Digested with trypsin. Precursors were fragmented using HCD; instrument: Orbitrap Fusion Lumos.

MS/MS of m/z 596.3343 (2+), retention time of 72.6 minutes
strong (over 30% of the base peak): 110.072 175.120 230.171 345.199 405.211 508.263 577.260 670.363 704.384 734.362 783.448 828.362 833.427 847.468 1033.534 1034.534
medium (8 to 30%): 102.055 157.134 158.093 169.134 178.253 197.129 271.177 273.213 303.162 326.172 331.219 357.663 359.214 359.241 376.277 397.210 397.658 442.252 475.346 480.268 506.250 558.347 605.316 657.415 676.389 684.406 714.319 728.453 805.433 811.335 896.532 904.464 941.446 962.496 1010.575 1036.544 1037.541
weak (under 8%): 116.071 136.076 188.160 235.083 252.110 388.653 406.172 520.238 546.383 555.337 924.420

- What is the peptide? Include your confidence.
  1) (tmt)-DYPVEAIR (confidence 0.99)

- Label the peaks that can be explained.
  175.120	y1
359.241	y3
684.406	y6
847.468	y7
345.199	b1
508.263	b2
605.316	b3
704.384	b4
833.427	b5
904.464	b6
158.093	y1-NH3
271.177	y2-NH3
480.268	a2
676.389	a4
805.433	a5
326.172	int. PVE
397.210	int. PVEA
102.055	Imm-E
136.076	Imm-Y
230.171	intact tag
Probable second peptide in the scan: (tmt)-EM(ox)LDLLNHGDTER (3+, m/z 596.63): y3 405.211, b2 506.250, y4 520.238, y5 577.260, y6 714.319, b4 734.362, y7 828.362, y8 941.446